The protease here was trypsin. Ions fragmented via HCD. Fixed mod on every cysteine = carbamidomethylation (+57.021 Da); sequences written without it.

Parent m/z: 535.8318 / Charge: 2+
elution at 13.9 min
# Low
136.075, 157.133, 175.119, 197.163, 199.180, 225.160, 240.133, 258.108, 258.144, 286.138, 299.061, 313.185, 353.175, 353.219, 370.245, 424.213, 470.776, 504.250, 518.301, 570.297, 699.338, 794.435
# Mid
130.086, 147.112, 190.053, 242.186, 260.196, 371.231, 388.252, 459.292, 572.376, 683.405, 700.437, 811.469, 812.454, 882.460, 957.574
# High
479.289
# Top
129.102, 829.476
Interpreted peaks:
147.112  y1 +K
260.196  y2 +L
388.252  y3 +Q
459.292  y4 +A
572.376  y5 +I
700.437  y6 +Q
829.476  y7 +E
957.574  y8 +K
479.289  y8 2+
242.186  b2 +LK
371.231  b3 +E
683.405  b6 +QIA
811.469  b7 +Q
129.102  y1-H2O
130.086  y1-NH3
370.245  y3-H2O
812.454  y7-NH3
470.776  y8-NH3 2+
225.160  b2-NH3
353.219  b3-H2O
794.435  b7-NH3
240.133  int. KE-H2O
258.108  int. EQ
258.144  int. KE
313.185  int. QIA
Proposed peptide: LKEQIAQLK - confident
Formula: C48H87N13O14
Matched intensity: 88%
Backbone bonds with an ion: 8 of 8
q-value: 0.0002
Observed mass: 1069.649 Da